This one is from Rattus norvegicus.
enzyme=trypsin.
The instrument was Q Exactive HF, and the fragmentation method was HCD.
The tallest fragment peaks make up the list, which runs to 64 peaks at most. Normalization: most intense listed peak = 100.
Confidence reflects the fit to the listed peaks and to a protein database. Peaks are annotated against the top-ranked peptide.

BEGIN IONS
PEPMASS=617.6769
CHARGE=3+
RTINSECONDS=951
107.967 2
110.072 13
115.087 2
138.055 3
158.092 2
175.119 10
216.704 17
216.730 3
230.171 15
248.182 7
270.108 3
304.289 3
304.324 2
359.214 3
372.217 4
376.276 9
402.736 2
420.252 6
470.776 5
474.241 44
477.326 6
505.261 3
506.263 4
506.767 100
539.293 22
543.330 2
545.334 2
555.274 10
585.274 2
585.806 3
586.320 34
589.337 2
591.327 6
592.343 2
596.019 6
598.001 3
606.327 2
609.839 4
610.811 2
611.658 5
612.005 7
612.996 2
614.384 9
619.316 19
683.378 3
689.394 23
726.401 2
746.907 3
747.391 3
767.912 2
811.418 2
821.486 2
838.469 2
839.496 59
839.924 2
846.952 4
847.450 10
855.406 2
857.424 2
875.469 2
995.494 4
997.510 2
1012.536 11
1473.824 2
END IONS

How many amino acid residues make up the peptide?
Length: 12 residues.

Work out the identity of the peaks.
110.072 imm(H) | 230.171 intact tag | 270.108 int(PGD) | 359.214 b1+ | 372.217 b4++ | 376.276 y1+ | 420.252 y5++ | 474.241 b2+ | 477.326 y2+ | 506.767 b7++ | 610.811 b9-NH3++ | 612.005 p-NH3+++ | 614.384 y3+ | 689.394 y10++ | 726.401 b4-NH3+ | 746.907 y11++ | 821.486 y5-H2O+ | 839.496 y5+ | 995.494 b7-NH3+ | 1012.536 b7+

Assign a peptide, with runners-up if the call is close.
(tmt)-EDIRPGDPQHTK(tmt) [secure]

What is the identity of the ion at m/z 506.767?
m/z: 506.767 | Ion: b7++ | Description: the first 7 residues (EDIRPGD), charge 2+

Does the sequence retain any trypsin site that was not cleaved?
Missed cleavages: none.

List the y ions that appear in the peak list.
y1, y2, y3, y5, y10 and y11.